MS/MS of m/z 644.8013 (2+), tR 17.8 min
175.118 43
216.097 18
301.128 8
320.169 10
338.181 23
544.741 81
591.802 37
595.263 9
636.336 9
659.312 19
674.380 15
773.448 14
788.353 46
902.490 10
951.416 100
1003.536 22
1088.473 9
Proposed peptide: VTHYESAYYR
Certainty: very strong
Calculated mass: 1287.5884 Da | Mass error: -0.3 ppm | Bond coverage: 7 of 9
Peaks accounted for: y1 (175.12) | y5 (659.31) | y8 (1088.47) | y8++ (544.74) | y9++ (595.26) | b3 (338.18) | b7 (788.35) | b8 (951.42) | b3-H2O (320.17) | internal-HY (301.13)
Probable second peptide in the scan: SGAATEVELKER, charge 2, m/z 645.34; its peaks: b3 (216.10) | y5 (674.38) | y6 (773.45) | y7 (902.49) | y8 (1003.54)

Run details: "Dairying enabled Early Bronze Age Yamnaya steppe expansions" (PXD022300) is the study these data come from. Ancient dental calculus from individuals of the western Eurasian steppe, from the Eneolithic to the Late Bronze Age, was analysed by shotgun palaeoproteomics. The aim was to detect dietary milk proteins and their animal source, and to test whether dairying began at the start of the Early Bronze Age. Each run is one individual's calculus extract. Sample details: organism: Homo sapiens; material: dental calculus (ancient). Digest: trypsin. The peptides were measured on Q Exactive HF.